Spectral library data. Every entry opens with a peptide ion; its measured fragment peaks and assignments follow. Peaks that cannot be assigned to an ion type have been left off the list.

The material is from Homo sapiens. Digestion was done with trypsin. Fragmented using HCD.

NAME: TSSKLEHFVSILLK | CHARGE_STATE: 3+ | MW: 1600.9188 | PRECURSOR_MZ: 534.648
[129.102,999] = y1-H2O,
[120.081,837] = Imm-F,
[147.112,602] = y1,
[130.086,474] = y1-NH3,
[110.071,351] = Imm-H,
[161.092,325] = a2,
[260.196,324] = y2,
[549.780,213] = b10-H2O++,
[102.055,197] = Imm-E,
[189.086,172] = b2,
[573.395,163] = y5,
[783.396,149] = b7,
[672.463,134] = y6,
[392.201,116] = b7++,
[819.534,112] = y7,
[314.206,112] = int SIL,
[558.785,110] = b10++,
[373.283,76] = y3,
[465.737,75] = b8++,
[478.798,71] = y8++,
[171.076,68] = b2-H2O,
[380.193,67] = int LEH,
[242.186,65] = y2-H2O,
[515.269,65] = b9++
//
Posterior probability: 0.99

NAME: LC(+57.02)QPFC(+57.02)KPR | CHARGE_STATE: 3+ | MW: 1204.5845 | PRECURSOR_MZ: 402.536
[804.417,999] = y6,
[458.232,450] = y7-NH3++,
[560.299,367] = y4,
[133.043,304] = Imm-C(cam),
[120.081,304] = Imm-F,
[272.172,268] = y2,
[289.097,258] = int C(+57.02)Q,
[707.363,247] = y5,
[546.755,153] = y8++,
[175.119,141] = y1,
[400.268,113] = y3,
[217.134,95] = int PF-CO,
[274.122,75] = b2,
[101.072,73] = Imm-Q,
[246.127,66] = a2,
[787.397,60] = y6-NH3,
[354.188,55] = y5++,
[289.131,52] = int C(+57.02)K,
[538.249,32] = y8-NH3++,
[543.276,28] = y4-NH3,
[255.146,28] = y2-NH3,
[280.653,22] = y4++,
[245.129,20] = int PF,
[226.120,19] = int QP
//
Posterior probability: 0.99

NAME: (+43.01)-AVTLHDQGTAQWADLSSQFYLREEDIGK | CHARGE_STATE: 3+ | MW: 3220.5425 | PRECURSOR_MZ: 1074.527
[159.092,999] = Imm-W,
[297.156,872] = b3-H2O,
[204.134,836] = y2,
[1165.559,686] = b11,
[317.218,669] = y3,
[315.167,536] = b3,
[1572.770,476] = y13 iso1,
[214.119,470] = b2,
[1122.570,444] = y9,
[1571.768,440] = y13,
[410.240,434] = b4-H2O,
[1484.742,392] = y12,
[1037.499,325] = b10,
[1684.856,321] = y14,
[1870.911,300] = y16,
[1269.648,299] = y10,
[808.394,296] = b7,
[1799.889,294] = y15,
[147.113,281] = y1,
[186.124,269] = a2,
[129.102,254] = y1-H2O,
[253.093,249] = int HD,
[680.338,243] = b6,
[1453.178,226] = b25++,
[130.086,224] = y1-NH3,
[842.933,222] = y14++,
[846.434,220] = y7,
[966.468,220] = b9,
[959.519,208] = y8,
[373.150,205] = int WAD,
[1019.491,179] = b10-H2O,
[565.309,175] = b5,
[948.454,169] = b9-H2O,
[1380.688,162] = y11-NH3,
[1537.694,157] = b14,
[1444.667,155] = b25-NH3++,
[1351.638,145] = b12,
[432.245,142] = y4,
[690.336,141] = y6,
[865.417,137] = b8,
[1263.108,134] = y22-NH3++,
[1329.131,127] = y23++,
[1148.529,119] = b11-NH3
//
Posterior probability: 0.99